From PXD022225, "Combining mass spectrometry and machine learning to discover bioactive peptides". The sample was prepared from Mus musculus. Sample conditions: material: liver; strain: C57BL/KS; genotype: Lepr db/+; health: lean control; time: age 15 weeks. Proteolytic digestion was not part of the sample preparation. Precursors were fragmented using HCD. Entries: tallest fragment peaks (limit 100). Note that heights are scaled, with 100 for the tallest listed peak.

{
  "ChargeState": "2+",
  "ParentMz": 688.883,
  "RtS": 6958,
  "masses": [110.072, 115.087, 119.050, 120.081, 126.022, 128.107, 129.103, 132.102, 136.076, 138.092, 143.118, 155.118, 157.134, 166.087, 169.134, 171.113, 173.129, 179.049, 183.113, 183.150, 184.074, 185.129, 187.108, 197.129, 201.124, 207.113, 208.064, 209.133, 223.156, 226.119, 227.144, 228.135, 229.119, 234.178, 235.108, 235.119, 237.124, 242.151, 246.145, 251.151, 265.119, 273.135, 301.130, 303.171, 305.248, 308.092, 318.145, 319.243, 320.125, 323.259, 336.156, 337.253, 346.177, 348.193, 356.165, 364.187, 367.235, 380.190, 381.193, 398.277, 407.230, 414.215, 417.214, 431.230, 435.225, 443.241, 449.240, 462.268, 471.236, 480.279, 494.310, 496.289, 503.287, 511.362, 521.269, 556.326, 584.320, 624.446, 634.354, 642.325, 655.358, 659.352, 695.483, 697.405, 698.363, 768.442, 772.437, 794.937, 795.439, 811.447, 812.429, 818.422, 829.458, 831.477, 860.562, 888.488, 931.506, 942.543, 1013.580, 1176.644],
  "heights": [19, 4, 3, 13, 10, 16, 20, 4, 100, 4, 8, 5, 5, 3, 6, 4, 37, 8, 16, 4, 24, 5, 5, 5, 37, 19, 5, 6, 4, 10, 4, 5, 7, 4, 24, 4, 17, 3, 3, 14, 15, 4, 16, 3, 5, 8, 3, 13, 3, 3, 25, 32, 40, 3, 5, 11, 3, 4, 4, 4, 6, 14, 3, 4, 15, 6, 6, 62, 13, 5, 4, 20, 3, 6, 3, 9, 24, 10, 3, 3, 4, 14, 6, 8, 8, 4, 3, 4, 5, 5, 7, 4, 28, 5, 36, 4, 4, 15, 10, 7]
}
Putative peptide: VTYALGIYHLNL [very strong, 99%]
Modifications: none | Elemental formula: C66H101N15O17 | Theoretical neutral mass: 1375.7500 Da | Share of listed intensity explained: 44% | Bonds covered: 9 of 11 | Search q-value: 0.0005 | Source protein: Protein RER1 (Rer1, Q9CQU3) | Species: Mus musculus | Neutral mass: 1375.751 Da | Residues the ladder does not order: V1-T2, H9-L10
Peaks accounted for:
136.076: immonium Y
346.177: b3-H2O
173.129: a2
201.124: b2
829.458: y7
336.156: int(TYA)
496.289: y4
110.072: immonium H
183.113: b2-H2O
435.225: b4
942.543: y8
414.215: int(IYH)
659.352: y5
471.236: int(GIYH)
364.187: b3
1013.580: y9
812.429: y7-NH3
229.119: y2-NH3
1176.644: y10
449.240: int(TYAL)
407.230: a4
228.135: y2-H2O
132.102: y1
242.151: int(ALG)
417.214: b4-H2O
246.145: y2
642.325: y5-NH3
318.145: int(TYA-H2O)
772.437: y6
348.193: int(YAL)